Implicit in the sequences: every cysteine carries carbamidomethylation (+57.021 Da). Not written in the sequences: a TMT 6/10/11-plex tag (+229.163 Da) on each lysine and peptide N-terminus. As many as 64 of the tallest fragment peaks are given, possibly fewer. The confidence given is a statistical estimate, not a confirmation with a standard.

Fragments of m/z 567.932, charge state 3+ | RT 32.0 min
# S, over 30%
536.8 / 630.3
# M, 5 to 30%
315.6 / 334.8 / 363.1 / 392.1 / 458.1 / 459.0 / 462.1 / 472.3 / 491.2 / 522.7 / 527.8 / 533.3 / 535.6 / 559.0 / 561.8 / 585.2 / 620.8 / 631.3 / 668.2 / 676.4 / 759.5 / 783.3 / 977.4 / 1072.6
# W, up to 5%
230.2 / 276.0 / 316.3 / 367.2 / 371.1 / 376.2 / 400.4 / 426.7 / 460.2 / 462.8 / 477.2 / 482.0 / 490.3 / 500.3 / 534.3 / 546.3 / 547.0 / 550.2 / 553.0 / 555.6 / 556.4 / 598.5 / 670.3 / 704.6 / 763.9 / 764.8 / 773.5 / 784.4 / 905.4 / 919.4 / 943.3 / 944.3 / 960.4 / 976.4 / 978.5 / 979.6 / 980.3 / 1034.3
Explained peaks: y6^2 (315.6), b3^2 (334.8), y3 (363.1), b1 (367.2), b4^2 (392.1), y4 (462.1), b5^2 (472.3), y5 (533.3), y5 M+1 (534.3), b6^2 (536.8), p-18^3 (561.8), b7^2 (585.2), b8^2 (620.8), y6 (630.3), y6 M+1 (631.3), b9^2 (670.3), y7 (759.5), b4 (783.3), b4 M+1 (784.4), y8 (919.4), b5 (943.3), b5 M+1 (944.3), b6 (1072.6)
Best candidate: HWDDCEPAVSTR (0.99)
Mods: only the fixed ones | Elemental formula: C69[13C]4H109N20[15N]O24S | Matched intensity: 70% | Bond coverage: 8 of 11 | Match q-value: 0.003 | Stretches of unproven order: W2-D3, S10-R12

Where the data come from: Origin (species): Sus scrofa domesticus. The study compares lung proteomes of control pigs and pigs that breathed hydrogen sulfide, using this as a test case for MS2, SPS-MS3 and real-time-search MS3 acquisition of TMT-labelled peptides. All conditions are pooled in one TMT 11-plex, so each run holds a mix of control and H2S samples and differs only in acquisition method. Conditions of this sample: material: lung tissue; tmt mix: control and hydrogen sulfide inhalation lung samples; fraction: fraction 4. Digest: trypsin. Mass spectrometer: Orbitrap Fusion Lumos. Fragmentation method: CID. Fragments were measured at unit resolution, so match them within 0.5 m/z.